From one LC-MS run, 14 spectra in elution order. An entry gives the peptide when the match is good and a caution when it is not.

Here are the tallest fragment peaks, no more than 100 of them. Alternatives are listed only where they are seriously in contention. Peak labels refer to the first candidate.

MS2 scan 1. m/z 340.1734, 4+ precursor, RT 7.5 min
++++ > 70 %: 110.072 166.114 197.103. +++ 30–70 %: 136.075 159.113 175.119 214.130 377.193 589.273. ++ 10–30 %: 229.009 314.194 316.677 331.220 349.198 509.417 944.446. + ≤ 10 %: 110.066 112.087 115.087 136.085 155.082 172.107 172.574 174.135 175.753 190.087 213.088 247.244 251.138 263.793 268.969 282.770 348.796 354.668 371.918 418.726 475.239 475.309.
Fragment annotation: 175.12: y1 +R | 331.22: y2 +R | 166.11: y2^2 | 316.68: y5^2 +SVD | 214.13: b2 +GR | 377.19: b3 +Y | 589.27: b5 +PD | 314.19: y2-NH3 | 197.10: b2-NH3 | 354.67: b6-H2O^2 | 349.20: a3 | 213.09: PD internal | 110.07: H immonium | 112.09: R-NH3 immonium | 136.08: Y immonium
Match: GRYPDHSVDRR
Estimated confidence: confident, 99%

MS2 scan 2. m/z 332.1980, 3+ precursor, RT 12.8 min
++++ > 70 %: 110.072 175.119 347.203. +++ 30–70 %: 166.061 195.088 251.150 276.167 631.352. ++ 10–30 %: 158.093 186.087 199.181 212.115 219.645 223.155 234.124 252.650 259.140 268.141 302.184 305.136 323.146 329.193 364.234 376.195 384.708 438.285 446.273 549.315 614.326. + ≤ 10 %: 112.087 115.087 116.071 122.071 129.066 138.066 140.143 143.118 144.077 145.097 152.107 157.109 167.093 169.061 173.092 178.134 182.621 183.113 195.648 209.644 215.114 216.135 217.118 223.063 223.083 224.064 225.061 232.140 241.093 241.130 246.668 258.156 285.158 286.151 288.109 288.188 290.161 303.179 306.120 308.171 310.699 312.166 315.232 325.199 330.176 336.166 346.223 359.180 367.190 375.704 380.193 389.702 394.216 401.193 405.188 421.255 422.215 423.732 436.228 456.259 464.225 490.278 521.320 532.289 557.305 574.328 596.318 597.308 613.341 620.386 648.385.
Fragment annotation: 175.12: y1 +R | 303.18: y2 +Q | 631.35: y6 | 384.71: y7^2 +H | 364.23: b3 +LLH | 182.62: b3^2 | 157.11: y1-H2O | 158.09: y1-NH3 | 286.15: y2-NH3 | 613.34: y6-H2O | 614.33: y6-NH3 | 375.70: y7-H2O^2 | 376.20: y7-NH3^2 | 346.22: b3-H2O | 199.18: a2 | 110.07: H immonium | 112.09: R-NH3 immonium
Match: LLHLSAGQR
Estimated confidence: leaning, 80%

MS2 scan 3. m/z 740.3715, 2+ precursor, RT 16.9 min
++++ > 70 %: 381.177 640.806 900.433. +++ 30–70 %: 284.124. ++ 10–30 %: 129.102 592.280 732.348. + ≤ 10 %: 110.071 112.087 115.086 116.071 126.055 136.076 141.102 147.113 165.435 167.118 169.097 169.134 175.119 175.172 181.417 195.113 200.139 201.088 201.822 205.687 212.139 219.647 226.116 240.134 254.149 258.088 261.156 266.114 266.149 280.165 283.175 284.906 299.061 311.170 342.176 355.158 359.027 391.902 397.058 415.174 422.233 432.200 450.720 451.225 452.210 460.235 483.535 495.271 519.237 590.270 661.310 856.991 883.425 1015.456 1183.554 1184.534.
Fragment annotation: 175.12: y1 +R | 432.20: y3 +PC[+57.0215] | 519.24: y4 +S | 590.27: y5 +A | 661.31: y6 +A | 732.35: y7 +A | 900.43: y9 +PA | 450.72: y9^2 | 1015.46: y10 +D | 1183.55: y12 +PA | 592.28: y12^2 | 640.81: y13^2 +P | 200.14: b2 +AK | 415.17: y3-NH3 | 280.17: b3-NH3 | 141.10: PA-CO internal | 167.12: PP-CO internal | 169.10: PA internal | 195.11: PP internal | 240.13: PAA internal | 258.09: PC[+57.0215] internal | 266.15: PPA internal | 284.12: PAD internal | 311.17: PAAA internal | 355.16: ADPA internal | 381.18: PPAD internal | 452.21: PADPA internal | 112.09: R-NH3 immonium
Match: AKPPADPAAAASPC[+57.0215]R
Estimated confidence: confident, 98%

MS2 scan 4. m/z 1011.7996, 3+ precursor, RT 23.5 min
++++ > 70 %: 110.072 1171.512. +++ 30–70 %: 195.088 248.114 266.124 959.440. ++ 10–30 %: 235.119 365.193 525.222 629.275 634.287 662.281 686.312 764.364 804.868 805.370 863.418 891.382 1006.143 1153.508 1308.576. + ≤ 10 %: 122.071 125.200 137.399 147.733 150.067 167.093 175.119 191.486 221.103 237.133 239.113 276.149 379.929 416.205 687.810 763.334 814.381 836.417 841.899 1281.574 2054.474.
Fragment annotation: 175.12: y1 +R | 686.31: y6 | 959.44: y9 +SVS | 1171.51: y11 +PD | 1308.58: y12 +H | 195.09: b2 +HG | 266.12: b3 +A | 365.19: b4 +V | 525.22: b5 +C[+57.0215] | 662.28: b6 +H | 763.33: b7 +T | 891.38: b9 +GA | 863.42: b17^2 | 1153.51: y11-H2O | 814.38: y15-H2O^2 | 248.11: b3-H2O | 629.28: b13-H2O^2 | 804.87: b16-H2O^2 | 167.09: a2 | 634.29: a6 | 221.10: HT-H2O internal | 235.12: HP internal | 237.13: VH internal | 239.11: HT internal | 110.07: H immonium | 805.37: b16-H2O^2 M+1
Match: HGAVC[+57.0215]HTGAPDATLHTVHPDSVSSSYSSR
Estimated confidence: fairly confident, 90%

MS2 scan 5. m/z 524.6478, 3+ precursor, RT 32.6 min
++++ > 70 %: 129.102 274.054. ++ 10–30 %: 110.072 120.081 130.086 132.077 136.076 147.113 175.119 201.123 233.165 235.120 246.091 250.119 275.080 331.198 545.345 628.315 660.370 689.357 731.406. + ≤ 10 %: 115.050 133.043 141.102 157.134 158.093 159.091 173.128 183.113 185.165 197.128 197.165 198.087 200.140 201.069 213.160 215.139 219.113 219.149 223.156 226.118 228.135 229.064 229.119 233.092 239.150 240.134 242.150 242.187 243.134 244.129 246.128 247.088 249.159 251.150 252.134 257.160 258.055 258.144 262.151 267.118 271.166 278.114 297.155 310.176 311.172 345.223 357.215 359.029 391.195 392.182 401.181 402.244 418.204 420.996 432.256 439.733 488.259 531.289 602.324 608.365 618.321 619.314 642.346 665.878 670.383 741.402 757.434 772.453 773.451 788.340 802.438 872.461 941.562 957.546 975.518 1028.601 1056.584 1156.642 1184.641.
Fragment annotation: 147.11: y1 +K | 670.38: y6 | 608.37: y10^2 | 665.88: y11^2 +D | 242.19: b2 +LK | 357.22: b3 +D | 129.10: y1-H2O | 130.09: y1-NH3 | 257.16: y2-H2O | 258.14: y2-NH3 | 136.08: Y immonium
Match: LKDLYIRPNIAQK
Estimated confidence: fairly confident, 90%

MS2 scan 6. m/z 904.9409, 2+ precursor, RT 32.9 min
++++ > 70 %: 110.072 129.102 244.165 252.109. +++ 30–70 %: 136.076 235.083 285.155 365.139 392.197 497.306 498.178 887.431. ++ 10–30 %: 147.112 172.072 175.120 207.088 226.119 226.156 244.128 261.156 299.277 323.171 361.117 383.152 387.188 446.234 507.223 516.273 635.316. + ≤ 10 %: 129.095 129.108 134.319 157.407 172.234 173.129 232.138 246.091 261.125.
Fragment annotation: 147.11: y1 +K | 244.17: y2 +P | 497.31: y5 +GPV | 252.11: b2 +HN | 383.15: b3 +M | 498.18: b4 +D | 129.10: y1-H2O | 226.16: y2-H2O | 235.08: b2-NH3 | 365.14: b3-H2O | 246.09: NM internal | 361.12: NMD internal | 387.19: DIGT internal | 110.07: H immonium
Match: HNMDIGTWDNKGPVPK
Estimated confidence: fairly confident, 90%

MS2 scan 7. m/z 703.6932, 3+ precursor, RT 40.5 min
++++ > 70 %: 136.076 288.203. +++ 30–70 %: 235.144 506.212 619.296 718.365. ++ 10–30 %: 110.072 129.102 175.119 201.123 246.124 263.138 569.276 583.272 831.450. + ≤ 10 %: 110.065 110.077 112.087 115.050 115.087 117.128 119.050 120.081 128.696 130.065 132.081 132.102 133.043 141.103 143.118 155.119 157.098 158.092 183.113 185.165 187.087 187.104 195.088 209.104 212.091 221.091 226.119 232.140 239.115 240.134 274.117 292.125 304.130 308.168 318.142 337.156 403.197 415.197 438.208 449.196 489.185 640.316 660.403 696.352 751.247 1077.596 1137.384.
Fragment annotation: 175.12: y1 +R | 232.14: y2 +G | 449.20: y4 +GC[+57.0215] | 506.21: y5 +G | 619.30: y6 +L | 718.37: y7 +V | 831.45: y8 +L | 263.14: b2 +VY | 583.27: b11^2 | 696.35: b13^2 +LL | 158.09: y1-NH3 | 489.19: y5-NH3 | 403.20: b4-H2O | 235.14: a2 | 115.05: GG internal | 183.11: TV-H2O internal | 195.09: GH internal | 201.12: TV internal | 209.10: AH internal | 221.09: YG internal | 308.17: VAH internal | 110.07: H immonium | 112.09: R-NH3 immonium | 133.04: C(cam) immonium | 136.08: Y immonium
Match: VYGTVAHQDGHLLVLGGC[+57.0215]GR
Estimated confidence: fairly confident, 90%

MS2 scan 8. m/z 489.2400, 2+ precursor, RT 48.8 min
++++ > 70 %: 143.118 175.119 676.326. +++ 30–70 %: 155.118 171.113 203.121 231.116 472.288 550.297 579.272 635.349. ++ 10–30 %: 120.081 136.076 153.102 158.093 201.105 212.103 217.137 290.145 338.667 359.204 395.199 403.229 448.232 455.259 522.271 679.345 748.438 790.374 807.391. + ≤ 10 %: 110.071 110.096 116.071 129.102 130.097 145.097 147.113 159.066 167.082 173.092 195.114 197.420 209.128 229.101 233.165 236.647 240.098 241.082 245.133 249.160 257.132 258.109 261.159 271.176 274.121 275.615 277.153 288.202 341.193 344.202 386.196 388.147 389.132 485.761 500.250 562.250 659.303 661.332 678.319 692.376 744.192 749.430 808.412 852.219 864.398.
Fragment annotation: 175.12: y1 +R | 288.20: y2 +L | 448.23: y3 +C[+57.0215] | 579.27: y4 +M | 290.15: y4^2 | 676.33: y5 +P | 338.67: y5^2 | 864.40: y7 +GM | 171.11: b2 +LG | 158.09: y1-NH3 | 271.18: y2-NH3 | 562.25: y4-NH3 | 659.30: y5-NH3 | 153.10: b2-H2O | 143.12: a2 | 389.13: PMC[+57.0215] internal
Match: LGMPMC[+57.0215]LR
Estimated confidence: confident, 99%

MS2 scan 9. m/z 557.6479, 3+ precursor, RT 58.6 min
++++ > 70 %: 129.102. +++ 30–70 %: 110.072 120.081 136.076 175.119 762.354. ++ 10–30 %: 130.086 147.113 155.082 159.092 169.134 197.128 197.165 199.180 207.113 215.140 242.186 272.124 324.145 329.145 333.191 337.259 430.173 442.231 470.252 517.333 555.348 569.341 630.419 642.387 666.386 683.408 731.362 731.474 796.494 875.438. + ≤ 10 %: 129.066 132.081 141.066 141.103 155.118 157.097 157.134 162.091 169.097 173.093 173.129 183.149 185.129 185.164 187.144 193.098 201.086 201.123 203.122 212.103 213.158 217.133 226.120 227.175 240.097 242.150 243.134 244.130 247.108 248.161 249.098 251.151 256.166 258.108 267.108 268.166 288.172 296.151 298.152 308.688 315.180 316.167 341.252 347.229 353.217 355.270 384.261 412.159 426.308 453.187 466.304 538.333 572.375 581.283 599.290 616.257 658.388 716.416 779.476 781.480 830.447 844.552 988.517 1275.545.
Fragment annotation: 147.11: y1 +K | 333.19: y2 +W | 470.25: y3 +H | 599.29: y4 +E | 762.35: y5 +Y | 875.44: y6 +L | 988.52: y7 +L | 242.19: b2 +KL | 355.27: b3 +I | 426.31: b4 +A | 555.35: b5 +E | 683.41: b6 +Q | 796.49: b7 +L | 129.10: y1-H2O | 130.09: y1-NH3 | 315.18: y2-H2O | 316.17: y2-NH3 | 581.28: y4-H2O | 337.26: b3-H2O | 169.13: b3-H2O^2 | 666.39: b6-NH3 | 329.15: AEQ internal | 412.16: YEH-H2O internal | 430.17: YEH internal | 442.23: IAEQ internal | 453.19: EHW internal | 110.07: H immonium | 136.08: Y immonium | 159.09: W immonium
Match: KLIAEQLLYEHWK
Estimated confidence: confident, 99%
Another precursor seems to contribute: GDVLTIVAVTK (2+), giving 248.16: y2 | 272.12: b3 | 347.23: y3 | 517.33: y5 | 630.42: y6 | 844.55: y8

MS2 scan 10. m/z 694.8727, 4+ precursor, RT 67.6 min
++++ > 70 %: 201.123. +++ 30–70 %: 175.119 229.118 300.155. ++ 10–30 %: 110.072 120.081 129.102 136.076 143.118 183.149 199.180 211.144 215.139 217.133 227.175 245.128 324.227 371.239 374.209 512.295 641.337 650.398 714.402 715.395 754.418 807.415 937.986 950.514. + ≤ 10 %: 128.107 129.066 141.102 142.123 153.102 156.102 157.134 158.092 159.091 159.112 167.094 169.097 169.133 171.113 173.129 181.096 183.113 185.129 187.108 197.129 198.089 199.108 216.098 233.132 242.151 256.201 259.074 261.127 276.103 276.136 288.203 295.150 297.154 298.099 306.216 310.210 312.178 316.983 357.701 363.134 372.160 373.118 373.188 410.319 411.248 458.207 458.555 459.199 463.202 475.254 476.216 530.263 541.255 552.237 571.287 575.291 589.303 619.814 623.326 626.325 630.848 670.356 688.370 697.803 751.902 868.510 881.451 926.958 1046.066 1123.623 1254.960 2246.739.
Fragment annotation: 175.12: y1 +R | 312.18: y2 +H | 411.25: y3 +V | 512.30: y4 +T | 641.34: y5 +E | 754.42: y6 +L | 1123.62: y10 | 630.85: y11^2 +H | 751.90: y14^2 +GQG | 937.99: y17^2 +PFQ | 187.11: b2 +VS | 575.29: b5 +QM[+15.9949]L | 688.37: b6 +I | 158.09: y1-NH3 | 295.15: y2-NH3 | 623.33: y5-H2O | 807.42: y15-NH3^2 | 169.10: b2-H2O | 297.15: b3-H2O | 670.36: b6-H2O | 159.11: a2 | 363.13: SQM[+15.9949] internal | 373.19: PFQ internal | 374.21: M[+15.9949]LI internal | 476.22: SQM[+15.9949]L internal | 110.07: H immonium | 120.08: F immonium
Match: VSQM[+15.9949]LILTPFQGQGHGAQLLETVHR
Estimated confidence: confident, 99%

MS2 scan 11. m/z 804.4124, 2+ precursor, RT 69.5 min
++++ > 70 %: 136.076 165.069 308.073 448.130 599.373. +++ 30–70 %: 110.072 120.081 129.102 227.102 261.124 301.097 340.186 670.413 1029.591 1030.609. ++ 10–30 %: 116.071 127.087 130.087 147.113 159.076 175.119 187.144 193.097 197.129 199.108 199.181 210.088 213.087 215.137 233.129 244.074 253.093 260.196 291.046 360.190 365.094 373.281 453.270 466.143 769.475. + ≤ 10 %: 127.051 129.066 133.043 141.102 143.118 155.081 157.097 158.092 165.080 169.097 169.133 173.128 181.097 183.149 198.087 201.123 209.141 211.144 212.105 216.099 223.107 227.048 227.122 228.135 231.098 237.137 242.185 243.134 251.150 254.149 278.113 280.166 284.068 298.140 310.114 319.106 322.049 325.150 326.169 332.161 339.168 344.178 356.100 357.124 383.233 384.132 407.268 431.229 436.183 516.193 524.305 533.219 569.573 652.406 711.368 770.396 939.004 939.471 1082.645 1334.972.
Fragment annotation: 147.11: y1 +K | 260.20: y2 +L | 373.28: y3 +L | 599.37: y5 +PE | 670.41: y6 +A | 769.48: y7 +V | 1029.59: y9 +PY | 308.07: b2 +M[+15.9949]C[+57.0215] | 365.09: b3 +G | 466.14: b4 +T | 129.10: y1-H2O | 130.09: y1-NH3 | 242.19: y2-H2O | 652.41: y6-H2O | 244.07: b2-CH4SO | 301.10: b3-CH4SO | 448.13: b4-H2O | 298.14: APE internal | 319.11: C[+57.0215]GT internal | 340.19: PEL internal | 360.19: PYV internal | 431.23: PYVA internal | 453.27: PELL internal | 133.04: C(cam) immonium | 136.08: Y immonium
Match: M[+15.9949]C[+57.0215]GTLPYVAPELLK
Estimated confidence: confident, 99%

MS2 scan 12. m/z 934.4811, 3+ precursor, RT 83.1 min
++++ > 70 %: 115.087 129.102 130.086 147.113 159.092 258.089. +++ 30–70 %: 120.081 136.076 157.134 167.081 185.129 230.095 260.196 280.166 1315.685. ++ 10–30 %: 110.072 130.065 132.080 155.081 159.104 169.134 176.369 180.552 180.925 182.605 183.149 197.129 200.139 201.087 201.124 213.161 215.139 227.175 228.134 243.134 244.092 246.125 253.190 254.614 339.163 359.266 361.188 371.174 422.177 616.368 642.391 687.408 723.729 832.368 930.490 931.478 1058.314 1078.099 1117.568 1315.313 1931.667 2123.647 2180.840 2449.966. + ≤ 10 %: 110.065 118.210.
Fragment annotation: 147.11: y1 +K | 260.20: y2 +L | 359.27: y3 +V | 616.37: y5 +EQ | 687.41: y6 +A | 930.49: y8 +DQ | 185.13: b2 +LA | 642.39: b6 | 1315.69: b13 | 129.10: y1-H2O | 130.09: y1-NH3 | 157.13: a2 | 371.17: PC[+57.0215]L internal | 120.08: F immonium | 159.09: W immonium
Match: LALSTRPSGFLGDPC[+57.0215]LWDQAEQVLK
Estimated confidence: fairly confident, 90%

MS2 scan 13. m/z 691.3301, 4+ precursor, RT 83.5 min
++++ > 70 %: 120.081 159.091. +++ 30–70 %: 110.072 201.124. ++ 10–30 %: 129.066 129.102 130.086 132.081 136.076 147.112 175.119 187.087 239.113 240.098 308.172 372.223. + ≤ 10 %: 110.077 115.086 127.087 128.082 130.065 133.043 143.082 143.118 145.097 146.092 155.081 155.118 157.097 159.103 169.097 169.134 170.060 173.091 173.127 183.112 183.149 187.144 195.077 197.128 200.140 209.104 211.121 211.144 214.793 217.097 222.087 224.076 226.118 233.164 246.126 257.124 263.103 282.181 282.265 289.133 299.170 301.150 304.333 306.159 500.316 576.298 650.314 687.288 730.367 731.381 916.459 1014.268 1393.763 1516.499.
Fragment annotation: 147.11: y1 +K | 372.22: y4 +GPA | 500.32: y5 +K | 308.17: y6^2 +D | 730.37: y7 +D | 916.46: y8 +W | 306.16: y8^3 | 257.12: b2 +QQ | 129.10: y1-H2O | 130.09: y1-NH3 | 200.14: y2-H2O | 201.12: y2-NH3 | 299.17: y6-H2O^2 | 239.11: b2-H2O | 240.10: b2-NH3 | 687.29: b5-H2O | 127.09: GP-CO internal | 155.08: GP internal | 169.10: PA internal | 209.10: HA internal | 226.12: GPA internal | 263.10: FD internal | 301.15: DKG internal | 110.07: H immonium | 120.08: F immonium | 133.04: C(cam) immonium | 159.09: W immonium
Match: QQWFDLFSDVHAVC[+57.0215]LWDDKGPAK
Estimated confidence: fairly confident, 90%

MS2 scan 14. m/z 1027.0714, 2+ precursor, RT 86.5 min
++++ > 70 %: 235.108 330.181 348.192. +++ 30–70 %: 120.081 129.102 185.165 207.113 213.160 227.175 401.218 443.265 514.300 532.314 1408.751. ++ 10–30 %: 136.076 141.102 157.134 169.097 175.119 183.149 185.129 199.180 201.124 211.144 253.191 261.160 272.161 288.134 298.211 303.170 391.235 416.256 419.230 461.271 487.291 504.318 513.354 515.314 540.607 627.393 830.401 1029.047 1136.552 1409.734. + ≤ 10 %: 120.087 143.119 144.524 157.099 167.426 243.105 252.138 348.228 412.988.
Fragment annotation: 175.12: y1 +R | 830.40: y8 | 1408.75: y14 | 235.11: b2 +SF | 348.19: b3 +L | 461.27: b4 +L | 532.31: b5 +A | 330.18: b3-H2O | 443.27: b4-H2O | 514.30: b5-H2O | 627.39: b6-H2O | 207.11: a2 | 504.32: a5 | 141.10: PA-CO internal | 157.13: LA-CO internal | 169.10: PA internal | 183.15: LP-CO internal | 185.13: LA internal | 185.17: LV-CO internal | 199.18: LL-CO internal | 201.12: VT internal | 211.14: LP internal | 213.16: LV internal | 227.18: LL internal | 261.16: FL internal | 298.21: LLA internal | 120.08: F immonium
Match: SFLLALPAPLVTPEASAEAR
Estimated confidence: fairly confident, 90%

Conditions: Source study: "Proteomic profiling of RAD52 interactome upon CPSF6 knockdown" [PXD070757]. The sample analysed here came from Homo sapiens. The sample: strain: HEK293T; material: cells; genotype: control shRNA; extract: anti-FLAG immunoprecipitation. enzyme=trypsin. MS/MS on Q Exactive, fragmentation by HCD.